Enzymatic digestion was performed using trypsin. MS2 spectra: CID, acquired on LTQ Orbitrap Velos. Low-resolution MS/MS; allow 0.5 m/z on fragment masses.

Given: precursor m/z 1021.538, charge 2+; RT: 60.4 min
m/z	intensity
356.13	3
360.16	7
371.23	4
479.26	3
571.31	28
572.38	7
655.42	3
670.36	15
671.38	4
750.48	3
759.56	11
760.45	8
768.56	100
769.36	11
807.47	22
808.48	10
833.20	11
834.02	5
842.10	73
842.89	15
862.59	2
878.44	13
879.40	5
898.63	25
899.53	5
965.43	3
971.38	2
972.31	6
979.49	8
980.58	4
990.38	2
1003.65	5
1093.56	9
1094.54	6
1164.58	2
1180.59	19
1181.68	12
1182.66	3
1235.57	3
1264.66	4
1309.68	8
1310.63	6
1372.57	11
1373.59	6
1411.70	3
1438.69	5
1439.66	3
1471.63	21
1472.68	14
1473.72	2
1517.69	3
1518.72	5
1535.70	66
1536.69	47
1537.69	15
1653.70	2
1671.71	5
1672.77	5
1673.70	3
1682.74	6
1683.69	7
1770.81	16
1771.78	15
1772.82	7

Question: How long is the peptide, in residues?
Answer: It contains 18 residues.

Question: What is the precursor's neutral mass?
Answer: 2041.061 Da, which is the difference m/z − 1.00728 multiplied by 2.

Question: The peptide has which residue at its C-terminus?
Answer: R, that is, arginine.

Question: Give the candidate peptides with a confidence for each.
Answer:
* VFIFPEESNTAHVSLVPR, 0.99

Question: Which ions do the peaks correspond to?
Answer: 371.23 y3; 571.31 y5; 670.36 y6; 807.47 y7; 878.44 y8; 979.49 y9; 1093.56 y10; 1180.59 y11; 1309.68 y12; 655.42 y12++; 1438.69 y13; 1535.70 y14; 768.56 y14++; 1682.74 y15; 842.10 y15++; 898.63 y16++; 360.16 b3; 1164.58 b10; 1235.57 b11; 1372.57 b12; 1471.63 b13; 1671.71 b15; 1770.81 b16; 1517.69 y14-H2O; 1518.72 y14-NH3; 759.56 y14-H2O++; 1653.70 b15-H2O; 479.26 a4; 572.38 y5 M+1; 671.38 y6 M+1; 808.48 y7 M+1; 879.40 y8 M+1; 980.58 y9 M+1; 1094.54 y10 M+1; 1181.68 y11 M+1; 1310.63 y12 M+1; 1373.59 b12 M+1; 1439.66 y13 M+1; 1472.68 b13 M+1; 1536.69 y14 M+1; 1672.77 b15 M+1; 1683.69 y15 M+1; 1771.78 b16 M+1

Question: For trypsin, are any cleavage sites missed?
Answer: None.

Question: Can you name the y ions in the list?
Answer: y3, y5, y6, y7, y8, y9, y10, y11, y12, y13, y14, y15 and y16.